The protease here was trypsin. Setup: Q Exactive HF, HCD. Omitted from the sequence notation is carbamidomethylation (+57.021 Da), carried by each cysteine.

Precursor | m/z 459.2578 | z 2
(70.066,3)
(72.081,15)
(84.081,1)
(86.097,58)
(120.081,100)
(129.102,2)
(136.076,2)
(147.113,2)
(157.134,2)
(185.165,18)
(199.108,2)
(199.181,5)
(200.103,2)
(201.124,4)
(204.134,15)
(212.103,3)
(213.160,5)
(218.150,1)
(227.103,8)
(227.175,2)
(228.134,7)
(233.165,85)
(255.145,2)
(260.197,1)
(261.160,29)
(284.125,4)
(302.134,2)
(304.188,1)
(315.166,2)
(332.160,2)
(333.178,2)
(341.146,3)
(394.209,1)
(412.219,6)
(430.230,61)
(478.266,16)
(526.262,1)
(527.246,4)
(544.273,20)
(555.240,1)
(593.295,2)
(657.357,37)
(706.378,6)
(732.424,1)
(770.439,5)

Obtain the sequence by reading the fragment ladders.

Precursor m/z 459.2578 at 2+ works out to 916.501 Da neutral mass.

y ions read from the C-terminal end; the starting point is water plus a proton (19.018):
y1 147.113: +128.095 = K
y2 204.134: +57.021 = G
y3 333.178: +129.044 = E
y4 430.230: +97.052 = P
y5 544.273: +114.043 = N
y6 657.357: +113.084 = L/I
y7 770.439: +113.082 = L/I
Step from the last y ion to MH+: 147.07 = F

The sequence assigned to this spectrum is FLLNPEGK, and its computed mass is 916.502 Da. Caveat: nothing in these steps tells L from I.

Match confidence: 99%
Ion assignments: [(70.07, "immonium P"), (84.08, "immonium K-NH3"), (86.10, "immonium L/I"), (120.08, "immonium F"), (129.10, "y1-H2O"), (147.11, "y1"), (199.11, "int. PE-CO"), (199.18, "int. LL-CO"), (204.13, "y2"), (212.10, "int. NP"), (227.10, "int. PE"), (227.18, "int. LL"), (228.13, "int. LN"), (233.17, "a2"), (261.16, "b2"), (284.13, "int. PEG"), (315.17, "y3-H2O"), (333.18, "y3"), (341.15, "int. NPE"), (412.22, "y4-H2O"), (430.23, "y4"), (526.26, "y5-H2O"), (527.25, "y5-NH3"), (544.27, "y5"), (657.36, "y6"), (770.44, "y7")]